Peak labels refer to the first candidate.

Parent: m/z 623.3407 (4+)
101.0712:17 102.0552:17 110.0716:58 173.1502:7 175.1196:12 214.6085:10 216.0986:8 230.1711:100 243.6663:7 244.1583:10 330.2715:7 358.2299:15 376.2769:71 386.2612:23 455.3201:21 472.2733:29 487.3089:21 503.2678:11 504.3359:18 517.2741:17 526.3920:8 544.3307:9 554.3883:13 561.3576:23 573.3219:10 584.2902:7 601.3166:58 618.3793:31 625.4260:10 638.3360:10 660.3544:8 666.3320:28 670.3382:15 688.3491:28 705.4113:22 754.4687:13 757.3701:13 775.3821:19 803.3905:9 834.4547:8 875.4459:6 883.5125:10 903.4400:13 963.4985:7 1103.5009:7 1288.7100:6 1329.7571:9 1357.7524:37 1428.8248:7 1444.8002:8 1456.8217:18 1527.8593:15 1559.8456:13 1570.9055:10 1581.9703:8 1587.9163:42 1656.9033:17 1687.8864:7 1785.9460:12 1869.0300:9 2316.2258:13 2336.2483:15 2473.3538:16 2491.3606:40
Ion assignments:
y1 +K[+229.1629]: 376.2769
y2 +Q: 504.3359
y3 +G: 561.3576
y4 +G: 618.3793
y5 +S: 705.4113
y6 +E: 834.4547
y7 +E: 963.4985
y11: 1587.9163
b1 +[+229.1629]-Q: 358.2299
b2 +N: 472.2733
b3 +E: 601.3166
b4 +S: 688.3491
b5 +S: 775.3821
b6 +Q: 903.4400
b8 +PK[+229.1629]: 1357.7524
b9 +V: 1456.8217
b10 +A: 1527.8593
b11 +E: 1656.9033
b12 +E: 1785.9460
y2-NH3: 487.3089
y2-NH3²⁺: 244.1583
y3-NH3: 544.3307
b3-NH3: 584.2902
b4-H2O: 670.3382
b5-H2O: 757.3701
a3: 573.3219
a4: 660.3544
a6: 875.4459
a8: 1329.7571
a9: 1428.8248
int SQ: 216.0986
int PK[+229.1629]: 455.3201
int PK[+229.1629]V: 554.3883
int PK[+229.1629]VA: 625.4260
int PK[+229.1629]VAE: 754.4687
int PK[+229.1629]VAEE: 883.5125
immonium Q: 101.0712
immonium E: 102.0552
tag ion: 230.1711
Candidate peptides: {"[+229.1629]-QNESSQPK[+229.1629]VAEESGGQK[+229.1629]": "secure"}
Modifications: a TMT 6/10/11-plex tag on the N-terminus, a TMT 6/10/11-plex tag on K8 and a TMT 6/10/11-plex tag on K17 | Formula: C96[13C]12H179N26[15N]3O37 | Calculated monoisotopic mass: 2489.3330 Da | Precursor mass error: +0.3 ppm | Matched intensity: 69% | Bond coverage: 15 of 16 | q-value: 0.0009 | Protein: Proliferation marker protein Ki-67 (MKI67, P46013) | Position in protein: 3161-3177 | Species: Homo sapiens | Precursor neutral mass: 2489.334 Da

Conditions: Taxon: Homo sapiens. Sample details: strain: iPSC line with NKX2-1 GFP and SFTPC tdTomato reporters; material: iPSC-derived alveolar epithelial type 2 cells; genotype: doxycycline-inducible KRAS G12D in AAVS1; extract: whole proteome; tmt mix: doxycycline vs vehicle. For digestion, trypsin was used. The instrument used was Q Exactive HF-X. Multiply charged fragments may be listed at their singly charged m/z, since the data were charge-deconvoluted.